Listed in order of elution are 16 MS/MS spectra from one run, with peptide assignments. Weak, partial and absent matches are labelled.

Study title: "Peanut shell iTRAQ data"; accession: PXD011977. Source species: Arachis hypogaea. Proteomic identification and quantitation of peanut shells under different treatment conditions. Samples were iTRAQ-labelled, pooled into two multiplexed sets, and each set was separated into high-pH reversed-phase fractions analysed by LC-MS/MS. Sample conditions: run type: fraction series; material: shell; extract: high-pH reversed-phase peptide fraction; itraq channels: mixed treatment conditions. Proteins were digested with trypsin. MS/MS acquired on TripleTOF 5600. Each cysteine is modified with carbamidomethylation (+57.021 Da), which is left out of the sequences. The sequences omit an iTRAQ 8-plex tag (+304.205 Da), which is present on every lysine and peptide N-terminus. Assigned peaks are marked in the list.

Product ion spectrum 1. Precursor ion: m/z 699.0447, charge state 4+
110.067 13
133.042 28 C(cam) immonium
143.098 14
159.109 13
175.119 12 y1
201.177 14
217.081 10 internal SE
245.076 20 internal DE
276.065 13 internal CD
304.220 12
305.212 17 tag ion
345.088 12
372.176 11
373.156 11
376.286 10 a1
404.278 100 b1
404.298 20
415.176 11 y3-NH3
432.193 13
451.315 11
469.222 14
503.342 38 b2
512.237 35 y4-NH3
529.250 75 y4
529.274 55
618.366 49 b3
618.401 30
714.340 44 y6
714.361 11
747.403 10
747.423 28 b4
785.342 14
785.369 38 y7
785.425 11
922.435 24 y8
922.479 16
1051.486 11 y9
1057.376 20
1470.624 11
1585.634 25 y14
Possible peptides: {"VVDECDSVN(deam)GCDSEHAGQPPCR": "75%", "VVDECDSVNGCDSEHAGQPPCR with an M+1 precursor": "15%"}

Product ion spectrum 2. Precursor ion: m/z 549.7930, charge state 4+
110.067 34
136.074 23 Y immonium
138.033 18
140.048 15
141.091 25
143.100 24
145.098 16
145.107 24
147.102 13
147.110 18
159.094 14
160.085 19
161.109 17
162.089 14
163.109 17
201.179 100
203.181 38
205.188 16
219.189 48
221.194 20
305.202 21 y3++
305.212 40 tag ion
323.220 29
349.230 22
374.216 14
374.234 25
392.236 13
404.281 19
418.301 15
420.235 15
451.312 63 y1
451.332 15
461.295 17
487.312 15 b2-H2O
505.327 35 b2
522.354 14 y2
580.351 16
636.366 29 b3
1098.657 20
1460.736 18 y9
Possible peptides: {"SLMVCQDRYESAK with an M+1 precursor": "95%"}

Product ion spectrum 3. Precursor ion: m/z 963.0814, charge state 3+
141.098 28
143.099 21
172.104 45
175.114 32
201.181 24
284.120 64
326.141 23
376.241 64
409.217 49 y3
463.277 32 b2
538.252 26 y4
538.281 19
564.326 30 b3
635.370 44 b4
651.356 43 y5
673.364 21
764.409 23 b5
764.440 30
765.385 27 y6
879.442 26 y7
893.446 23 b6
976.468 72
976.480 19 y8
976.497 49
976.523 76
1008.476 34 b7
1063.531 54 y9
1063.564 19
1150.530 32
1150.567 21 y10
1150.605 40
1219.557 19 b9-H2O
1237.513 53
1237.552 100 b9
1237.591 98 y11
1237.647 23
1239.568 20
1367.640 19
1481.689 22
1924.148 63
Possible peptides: {"ASTAEEDNDPADESSSPNNLESFR with an M+1 precursor": "98%"}

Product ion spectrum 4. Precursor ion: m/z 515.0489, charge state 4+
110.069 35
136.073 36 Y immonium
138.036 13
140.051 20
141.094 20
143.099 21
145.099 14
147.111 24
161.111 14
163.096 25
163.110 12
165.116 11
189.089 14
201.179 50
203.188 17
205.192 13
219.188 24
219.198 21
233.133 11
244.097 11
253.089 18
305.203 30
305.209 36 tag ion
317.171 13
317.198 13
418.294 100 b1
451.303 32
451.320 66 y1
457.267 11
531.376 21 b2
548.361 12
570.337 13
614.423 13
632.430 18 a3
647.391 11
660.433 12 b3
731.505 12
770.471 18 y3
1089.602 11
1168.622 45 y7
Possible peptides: {"LIENLPEGDYRK with an M+2 precursor": "90%", "LIEN(deam)LPEGDYRK with an M+1 precursor": "5%"}

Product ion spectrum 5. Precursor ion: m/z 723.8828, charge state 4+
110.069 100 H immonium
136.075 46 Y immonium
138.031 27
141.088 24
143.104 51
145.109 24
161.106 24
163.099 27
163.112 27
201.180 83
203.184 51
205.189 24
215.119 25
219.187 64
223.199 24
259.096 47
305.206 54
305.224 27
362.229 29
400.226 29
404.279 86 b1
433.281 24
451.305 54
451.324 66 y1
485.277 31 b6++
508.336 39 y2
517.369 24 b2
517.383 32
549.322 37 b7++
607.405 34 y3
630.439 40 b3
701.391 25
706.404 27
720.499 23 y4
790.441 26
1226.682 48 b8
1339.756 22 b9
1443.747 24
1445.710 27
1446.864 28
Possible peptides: {"VLLHSDQELYN(deam)GGSTDHLVGK with an M+1 precursor": "65%", "VLLHSDQELYNGGSTDHLVGK with an M+2 precursor": "25%"}

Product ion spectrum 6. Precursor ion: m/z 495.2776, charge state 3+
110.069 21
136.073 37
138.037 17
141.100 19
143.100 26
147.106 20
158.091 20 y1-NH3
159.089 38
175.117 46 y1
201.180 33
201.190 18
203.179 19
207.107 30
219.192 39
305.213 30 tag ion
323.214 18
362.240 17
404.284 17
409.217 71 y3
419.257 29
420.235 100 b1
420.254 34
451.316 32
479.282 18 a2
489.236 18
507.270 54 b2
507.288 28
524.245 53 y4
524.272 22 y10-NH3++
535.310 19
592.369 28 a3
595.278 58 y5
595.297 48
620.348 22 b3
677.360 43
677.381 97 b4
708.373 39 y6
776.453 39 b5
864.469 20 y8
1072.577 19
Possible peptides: {"DSLGVIAN(deam)SFR": "90%"}

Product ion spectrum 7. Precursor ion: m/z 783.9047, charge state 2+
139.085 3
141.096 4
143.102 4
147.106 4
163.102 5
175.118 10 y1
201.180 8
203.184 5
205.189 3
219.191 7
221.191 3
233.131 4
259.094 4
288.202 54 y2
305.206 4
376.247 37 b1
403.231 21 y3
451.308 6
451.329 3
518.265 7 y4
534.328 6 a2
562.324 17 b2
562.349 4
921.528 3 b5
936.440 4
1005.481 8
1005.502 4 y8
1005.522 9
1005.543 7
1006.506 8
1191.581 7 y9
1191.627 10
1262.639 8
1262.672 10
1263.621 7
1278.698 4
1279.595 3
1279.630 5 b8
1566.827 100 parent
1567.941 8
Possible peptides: {"AWPYVQN(deam)DLR": "98%"}

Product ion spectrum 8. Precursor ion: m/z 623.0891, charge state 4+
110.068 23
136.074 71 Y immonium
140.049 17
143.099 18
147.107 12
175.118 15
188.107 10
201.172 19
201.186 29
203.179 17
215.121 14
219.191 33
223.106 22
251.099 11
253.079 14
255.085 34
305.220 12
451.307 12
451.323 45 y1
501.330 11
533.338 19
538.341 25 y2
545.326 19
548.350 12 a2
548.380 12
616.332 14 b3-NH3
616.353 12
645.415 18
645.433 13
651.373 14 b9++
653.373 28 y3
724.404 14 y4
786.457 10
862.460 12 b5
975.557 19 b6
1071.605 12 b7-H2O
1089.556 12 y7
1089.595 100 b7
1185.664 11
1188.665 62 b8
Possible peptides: {"RN(deam)GQTLNVLVSYDAN(deam)SK": "85%", "none of these": "15%"}

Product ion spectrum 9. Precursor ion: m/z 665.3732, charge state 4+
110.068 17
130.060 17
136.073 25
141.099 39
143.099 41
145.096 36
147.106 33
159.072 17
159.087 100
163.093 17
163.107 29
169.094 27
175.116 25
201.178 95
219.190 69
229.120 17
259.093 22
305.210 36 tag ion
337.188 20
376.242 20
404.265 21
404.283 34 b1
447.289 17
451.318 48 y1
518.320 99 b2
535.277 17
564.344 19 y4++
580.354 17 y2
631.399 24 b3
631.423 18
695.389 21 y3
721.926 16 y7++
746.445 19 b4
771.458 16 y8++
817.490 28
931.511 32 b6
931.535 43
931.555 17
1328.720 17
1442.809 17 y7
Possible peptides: {"VNIN(deam)ANWVESVKDEK": "85%", "VNINAN(deam)WVESVKDEK": "10%"}

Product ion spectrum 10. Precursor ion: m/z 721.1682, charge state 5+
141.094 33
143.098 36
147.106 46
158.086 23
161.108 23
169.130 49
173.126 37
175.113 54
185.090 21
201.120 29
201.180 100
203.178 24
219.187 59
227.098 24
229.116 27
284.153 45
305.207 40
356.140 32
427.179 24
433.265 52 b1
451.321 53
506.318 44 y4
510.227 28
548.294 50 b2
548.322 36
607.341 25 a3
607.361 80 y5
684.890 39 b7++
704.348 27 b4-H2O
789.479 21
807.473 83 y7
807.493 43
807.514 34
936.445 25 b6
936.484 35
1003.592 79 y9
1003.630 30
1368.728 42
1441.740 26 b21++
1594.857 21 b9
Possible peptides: {"QN(deam)SSVDKPEEATTVEMNEPVSLTFALR": "85%", "none of these": "15%"}

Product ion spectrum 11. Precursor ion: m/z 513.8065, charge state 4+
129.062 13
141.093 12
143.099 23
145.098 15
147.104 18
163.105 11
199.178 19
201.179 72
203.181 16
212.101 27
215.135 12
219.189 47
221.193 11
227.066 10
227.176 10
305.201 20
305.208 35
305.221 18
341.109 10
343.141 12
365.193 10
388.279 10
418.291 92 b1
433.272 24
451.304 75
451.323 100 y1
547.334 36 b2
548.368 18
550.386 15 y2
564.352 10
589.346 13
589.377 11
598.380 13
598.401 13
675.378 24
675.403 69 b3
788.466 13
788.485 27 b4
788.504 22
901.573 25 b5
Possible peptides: {"IEQLLLEDQNVK with an M+2 precursor": "90%", "IEQLLLEDQN(deam)VK with an M+1 precursor": "5%"}

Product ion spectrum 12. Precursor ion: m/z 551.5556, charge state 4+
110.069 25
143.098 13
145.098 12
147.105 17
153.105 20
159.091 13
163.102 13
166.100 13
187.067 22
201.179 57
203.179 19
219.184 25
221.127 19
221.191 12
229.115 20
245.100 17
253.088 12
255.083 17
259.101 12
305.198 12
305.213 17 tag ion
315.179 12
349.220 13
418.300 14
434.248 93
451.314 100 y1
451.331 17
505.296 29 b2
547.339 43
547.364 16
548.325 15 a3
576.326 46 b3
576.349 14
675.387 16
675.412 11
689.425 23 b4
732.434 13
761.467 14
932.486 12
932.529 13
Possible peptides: {"AEALAALNSAFSSSGAK": "30%", "none of these": "70%"}

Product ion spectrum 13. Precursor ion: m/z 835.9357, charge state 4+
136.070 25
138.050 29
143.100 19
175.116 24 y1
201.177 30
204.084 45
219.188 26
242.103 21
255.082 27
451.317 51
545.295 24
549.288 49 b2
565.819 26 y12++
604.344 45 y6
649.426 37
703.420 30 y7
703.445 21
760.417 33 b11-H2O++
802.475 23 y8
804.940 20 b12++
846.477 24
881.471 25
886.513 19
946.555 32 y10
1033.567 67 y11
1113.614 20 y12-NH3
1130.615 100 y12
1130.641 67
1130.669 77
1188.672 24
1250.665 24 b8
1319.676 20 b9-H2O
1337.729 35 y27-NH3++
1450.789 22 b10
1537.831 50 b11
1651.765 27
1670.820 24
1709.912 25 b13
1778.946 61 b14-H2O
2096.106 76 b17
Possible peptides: {"EDVRDAFISLSATSLADLPSGSVVGTASLR with an M+2 precursor": "90%"}

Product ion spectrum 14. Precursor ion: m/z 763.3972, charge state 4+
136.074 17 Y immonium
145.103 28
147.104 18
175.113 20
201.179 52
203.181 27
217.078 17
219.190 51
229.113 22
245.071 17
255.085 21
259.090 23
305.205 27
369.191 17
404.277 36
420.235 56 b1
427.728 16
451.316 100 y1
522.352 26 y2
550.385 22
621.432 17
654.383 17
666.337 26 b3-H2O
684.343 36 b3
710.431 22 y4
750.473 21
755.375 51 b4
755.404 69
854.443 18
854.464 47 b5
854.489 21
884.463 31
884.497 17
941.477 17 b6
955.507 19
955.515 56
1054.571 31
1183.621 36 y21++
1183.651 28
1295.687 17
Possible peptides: {"DYTAVSSDAALLATDELDALSTAK with an M+1 precursor": "90%"}

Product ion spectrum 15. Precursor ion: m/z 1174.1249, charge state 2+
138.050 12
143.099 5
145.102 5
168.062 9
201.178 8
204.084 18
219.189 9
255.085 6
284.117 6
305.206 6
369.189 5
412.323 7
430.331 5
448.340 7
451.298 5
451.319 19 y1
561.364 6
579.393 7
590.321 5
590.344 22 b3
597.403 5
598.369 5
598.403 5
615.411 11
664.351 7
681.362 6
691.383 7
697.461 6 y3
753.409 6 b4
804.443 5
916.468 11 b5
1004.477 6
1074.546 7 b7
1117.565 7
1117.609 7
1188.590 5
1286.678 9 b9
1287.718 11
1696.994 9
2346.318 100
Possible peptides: {"GLDYYTGVIYEAVFK with an M+1 precursor": "99%"}

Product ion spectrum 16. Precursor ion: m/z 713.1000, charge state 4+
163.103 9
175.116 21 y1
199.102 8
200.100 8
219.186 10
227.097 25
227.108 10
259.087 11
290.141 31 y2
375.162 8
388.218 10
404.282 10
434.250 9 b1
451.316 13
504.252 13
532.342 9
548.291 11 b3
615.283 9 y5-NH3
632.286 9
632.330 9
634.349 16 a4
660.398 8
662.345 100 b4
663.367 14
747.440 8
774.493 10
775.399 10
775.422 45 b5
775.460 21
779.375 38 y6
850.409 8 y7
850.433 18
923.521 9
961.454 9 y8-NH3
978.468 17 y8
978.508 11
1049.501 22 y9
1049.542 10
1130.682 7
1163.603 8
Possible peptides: {"EGGNIFSGFTPEFLAQAFQVDDR": "90%"}